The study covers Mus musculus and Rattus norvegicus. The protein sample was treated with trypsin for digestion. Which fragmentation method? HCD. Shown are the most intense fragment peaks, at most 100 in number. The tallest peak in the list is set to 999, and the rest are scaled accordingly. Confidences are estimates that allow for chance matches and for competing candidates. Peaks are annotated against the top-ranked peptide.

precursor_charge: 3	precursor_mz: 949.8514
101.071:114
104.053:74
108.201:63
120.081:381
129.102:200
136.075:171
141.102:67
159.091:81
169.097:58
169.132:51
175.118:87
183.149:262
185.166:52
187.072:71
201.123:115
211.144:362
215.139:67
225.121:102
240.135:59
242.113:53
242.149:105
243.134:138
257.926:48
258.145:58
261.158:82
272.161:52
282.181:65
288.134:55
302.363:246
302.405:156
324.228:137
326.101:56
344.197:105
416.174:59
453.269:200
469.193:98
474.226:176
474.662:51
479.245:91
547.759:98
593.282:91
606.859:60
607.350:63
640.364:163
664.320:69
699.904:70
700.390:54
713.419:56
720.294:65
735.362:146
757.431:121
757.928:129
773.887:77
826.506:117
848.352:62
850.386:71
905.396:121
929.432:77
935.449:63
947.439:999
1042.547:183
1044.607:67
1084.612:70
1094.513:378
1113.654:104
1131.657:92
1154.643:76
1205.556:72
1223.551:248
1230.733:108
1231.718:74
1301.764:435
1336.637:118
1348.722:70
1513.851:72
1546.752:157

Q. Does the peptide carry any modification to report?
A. No reportable modification.

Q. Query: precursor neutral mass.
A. 2846.532 Da, the result of (m/z minus 1.00728) times 3.

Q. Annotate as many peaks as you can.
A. 479.245: y5; 593.282: y6 +N; 664.320: y7 +A; 735.362: y8 +A; 850.386: y9 +D; 947.439: y10 +P; 474.226: y10^2; 1094.513: y11 +F; 547.759: y11^2; 1223.551: y12 +E; 1336.637: y13 +L; 1546.752: y15 +PL; 773.887: y15^2; 713.419: b6; 826.506: b7 +L; 1044.607: b9 +FA; 1131.657: b10 +S; 1230.733: b11 +V; 1301.764: b12 +A; 699.904: b13^2 +P; 129.102: y1-18; 929.432: y10-18; 1205.556: y12-18; 1113.654: b10-18; 606.859: b11-18^2; 607.350: b11-17^2; 141.102: int. AP-28; 169.097: int. AP; 183.149: int. PL-28; 187.072: int. DA; 211.144: int. PL; 215.139: int. LE-28; 225.121: int. LE-18; 240.135: int. ASV-18; 242.149: int. LQ; 243.134: int. LE; 258.145: int. ASV; 261.158: int. LF; 282.181: int. APL; 324.228: int. PLL; 344.197: int. PFV; 453.269: int. PLLE; 101.071: imm Q; 120.081: imm F; 1231.718: b11 iso1

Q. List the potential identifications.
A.
1. KPFVLQLFASVAPLLEFPDAANTGSSK (0.99)

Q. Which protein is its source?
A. Protein unc-80 homolog (Unc80, Q8BLN6, Mus musculus), residues 2335 to 2361.